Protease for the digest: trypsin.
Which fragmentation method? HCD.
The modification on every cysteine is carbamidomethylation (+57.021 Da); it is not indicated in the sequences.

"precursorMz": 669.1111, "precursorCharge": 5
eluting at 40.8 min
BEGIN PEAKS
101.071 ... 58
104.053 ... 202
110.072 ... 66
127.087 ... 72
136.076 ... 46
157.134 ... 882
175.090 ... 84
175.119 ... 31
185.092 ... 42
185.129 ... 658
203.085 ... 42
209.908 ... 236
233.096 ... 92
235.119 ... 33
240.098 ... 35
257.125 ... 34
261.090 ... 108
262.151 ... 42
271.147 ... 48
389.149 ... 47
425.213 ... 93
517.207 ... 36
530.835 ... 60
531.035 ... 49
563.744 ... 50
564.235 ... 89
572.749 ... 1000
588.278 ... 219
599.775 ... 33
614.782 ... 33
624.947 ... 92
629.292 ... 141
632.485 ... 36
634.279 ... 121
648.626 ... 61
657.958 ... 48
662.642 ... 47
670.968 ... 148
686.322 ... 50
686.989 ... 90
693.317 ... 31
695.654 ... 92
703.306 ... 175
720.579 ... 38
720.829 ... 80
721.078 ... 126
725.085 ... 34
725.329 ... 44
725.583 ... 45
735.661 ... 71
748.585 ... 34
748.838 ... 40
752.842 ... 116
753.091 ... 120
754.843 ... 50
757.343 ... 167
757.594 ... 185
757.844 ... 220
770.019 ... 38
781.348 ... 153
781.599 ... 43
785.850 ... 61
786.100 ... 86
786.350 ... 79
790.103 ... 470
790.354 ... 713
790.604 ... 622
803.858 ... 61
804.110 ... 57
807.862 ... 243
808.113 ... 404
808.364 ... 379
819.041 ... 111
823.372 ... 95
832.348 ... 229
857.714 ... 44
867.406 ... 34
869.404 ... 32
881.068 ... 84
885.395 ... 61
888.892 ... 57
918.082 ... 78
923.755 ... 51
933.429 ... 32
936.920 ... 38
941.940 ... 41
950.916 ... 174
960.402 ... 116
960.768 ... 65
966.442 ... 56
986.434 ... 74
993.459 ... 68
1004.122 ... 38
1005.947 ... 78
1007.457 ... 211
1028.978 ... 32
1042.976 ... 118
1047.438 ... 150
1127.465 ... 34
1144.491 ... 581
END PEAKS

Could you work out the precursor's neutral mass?
In daltons, 3340.519, from (m/z − 1.00728) × 5.

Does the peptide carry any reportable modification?
No, none.

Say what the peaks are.
y1 = 175.119; y2 = 262.151; y3 = 425.213; y4 = 588.278; y5 = 703.306; y6 = 832.348; y7 = 960.402; y8 = 1047.438; y9 = 1144.491; y9^2 = 572.749; y10^2 = 629.292; y13^2 = 754.843; y14^2 = 823.372; y15^2 = 888.892; y17^2 = 1005.947; y17^3 = 670.968; y19^3 = 735.661; y20^3 = 781.348; y21^3 = 819.041; y22^3 = 881.068; y23^3 = 923.755; y24^3 = 966.442; b2 = 185.129; b18^2 = 1042.976; b18^3 = 695.654; y9-17 = 1127.465; y9-18^2 = 563.744; y9-17^2 = 564.235; b7-18 = 869.404; a2 = 157.134; internal AM-28 = 175.090; internal PS = 185.092; internal AM = 203.085; internal ME-28 = 233.096; internal HP = 235.119; internal QQ = 257.125; internal ME = 261.090; internal MEQ = 389.149; internal MEQQ = 517.207; imm. Q = 101.071; imm. M = 104.053; imm. H = 110.072; imm. Y = 136.076

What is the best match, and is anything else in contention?
LAMEQQWLHGHPHMHGGHLPSQEDYYSR
ID confidence: confident, 99%

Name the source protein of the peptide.
Arginine-glutamic acid dipeptide repeats protein (RERE, Q9P2R6), residues 1530 to 1557.

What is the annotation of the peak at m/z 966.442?
Ion y24^3 is the peak at m/z 966.442: the last 24 residues (QQWLHGHPHMHGGHLPSQEDYYSR), charge 3+.

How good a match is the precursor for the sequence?
Calculated m/z: 669.1081; error: +4.4 ppm.

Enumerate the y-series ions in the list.
y1, y2, y3, y4, y5, y6, y7, y8, y9, y10, y13, y14, y15, y17, y19, y20, y21, y22, y23 and y24.